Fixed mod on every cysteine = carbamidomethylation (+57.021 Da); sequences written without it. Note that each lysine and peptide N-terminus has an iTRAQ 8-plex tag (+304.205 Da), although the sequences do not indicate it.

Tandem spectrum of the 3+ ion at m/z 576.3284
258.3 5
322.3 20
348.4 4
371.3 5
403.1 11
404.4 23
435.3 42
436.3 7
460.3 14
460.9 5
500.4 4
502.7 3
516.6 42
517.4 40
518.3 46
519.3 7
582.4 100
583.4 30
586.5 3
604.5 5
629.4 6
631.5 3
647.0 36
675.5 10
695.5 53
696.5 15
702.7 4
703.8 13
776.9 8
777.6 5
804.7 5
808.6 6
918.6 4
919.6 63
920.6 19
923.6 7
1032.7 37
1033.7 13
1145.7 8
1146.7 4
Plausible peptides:
1) VISAEDLLFLM[Oxidation]R: 0.99
Modified residues: oxidation on M11
Formula: C71[13C]7H131N18[15N]O22S
Calculated monoisotopic mass: 1725.9642 Da
Precursor error: -0.5 ppm
Intensity explained: 81%
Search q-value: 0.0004
Source protein: SPT3 homolog, SAGA and STAGA complex component (Supt3h, A0A8I5YBB9)
Observed mass: 1725.963 Da
Order not fixed by the main ion series: I2-S3
What each peak is: 322.3 [y2]; 435.3 [y3]; 582.4 [y4]; 695.5 [y5]; 348.4 [y5++]; 808.6 [y6]; 923.6 [y7]; 404.4 [b1]; 604.5 [b3]; 675.5 [b4]; 804.7 [b5]; 403.1 [b5++]; 919.6 [b6]; 460.3 [b6++]; 1032.7 [b7]; 516.6 [b7++]; 1145.7 [b8]; 647.0 [b9++]; 703.8 [b10++]; 776.9 [b11++]; 586.5 [b3-H2O]; 436.3 [y3 isotope]; 583.4 [y4 isotope]; 696.5 [y5 isotope]; 920.6 [b6 isotope]; 1033.7 [b7 isotope]; 1146.7 [b8 isotope]

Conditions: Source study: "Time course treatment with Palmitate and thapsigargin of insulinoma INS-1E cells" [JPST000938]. Taxonomy: Rattus rattus. Sample conditions: material: INS-1E insulinoma cells; strain: INS-1E. The protein sample was treated with trypsin for digestion. MS instrument: LTQ Orbitrap Velos | fragmentation: CID. The fragment scans are low resolution (about ±0.5 m/z).